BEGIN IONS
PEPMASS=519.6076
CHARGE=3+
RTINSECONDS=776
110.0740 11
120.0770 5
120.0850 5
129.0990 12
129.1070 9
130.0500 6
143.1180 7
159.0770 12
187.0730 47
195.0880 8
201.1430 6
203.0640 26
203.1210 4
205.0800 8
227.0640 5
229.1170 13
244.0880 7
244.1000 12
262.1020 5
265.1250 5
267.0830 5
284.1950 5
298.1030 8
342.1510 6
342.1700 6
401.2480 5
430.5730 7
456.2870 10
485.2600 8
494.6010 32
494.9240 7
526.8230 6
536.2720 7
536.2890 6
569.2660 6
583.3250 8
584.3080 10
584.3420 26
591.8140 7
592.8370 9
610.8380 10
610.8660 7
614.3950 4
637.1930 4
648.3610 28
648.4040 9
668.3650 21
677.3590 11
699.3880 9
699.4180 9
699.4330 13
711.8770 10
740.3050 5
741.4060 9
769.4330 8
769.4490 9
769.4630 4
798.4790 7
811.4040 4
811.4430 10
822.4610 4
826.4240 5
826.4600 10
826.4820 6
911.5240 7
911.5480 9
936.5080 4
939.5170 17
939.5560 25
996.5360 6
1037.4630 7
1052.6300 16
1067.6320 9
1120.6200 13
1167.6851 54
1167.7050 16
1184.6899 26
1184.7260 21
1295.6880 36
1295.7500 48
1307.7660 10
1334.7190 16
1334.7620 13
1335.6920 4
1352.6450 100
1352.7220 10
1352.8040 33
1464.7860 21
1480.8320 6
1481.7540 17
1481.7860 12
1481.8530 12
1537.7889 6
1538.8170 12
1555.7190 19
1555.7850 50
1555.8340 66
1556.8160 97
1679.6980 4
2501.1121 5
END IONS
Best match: LDKKFHGILDQGEG (99%)
PTMs: none
Calculated monoisotopic mass: 1555.7995 Da
Share of listed intensity explained: 36%
Measured neutral mass: 1555.801 Da
Stretches of unproven order: L1-D2, K3-H6
Annotated peaks: [(110.0740, "imm(H)"), (187.0730, "y2-H2O"), (205.0800, "y2"), (229.1170, "b2"), (244.0880, "y3-H2O"), (262.1020, "y3"), (284.1950, "int. GIL"), (526.8230, "b9++"), (584.3420, "b10++"), (591.8140, "y11-H2O++"), (648.3610, "b11++"), (668.3650, "b12-NH3++"), (741.4060, "b13++"), (769.4330, "b6"), (826.4600, "b7"), (911.5480, "a8"), (939.5560, "b8"), (1052.6300, "b9"), (1167.6851, "b10"), (1295.6880, "b11"), (1334.7190, "b12-H2O"), (1335.6920, "b12-NH3"), (1352.7220, "b12"), (1464.7860, "b13-NH3"), (1481.7860, "b13"), (1556.8160, "precursor")]

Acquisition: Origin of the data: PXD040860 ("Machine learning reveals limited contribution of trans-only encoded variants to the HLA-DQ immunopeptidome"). Sampled organism(s): Homo sapiens. Sample details: run type: fraction series; strain: IHW09063; material: HLA-homozygous B lymphoblastoid cells; medium: RPMI with 15% fetal bovine serum and sodium pyruvate; extract: HLA-DQ-bound peptides (SPVL3 antibody affinity eluate); fraction: RP-HPLC fraction 19. No digest: the peptides were measured without adding a protease. The experiment used TripleTOF 5600 as its mass spectrometer.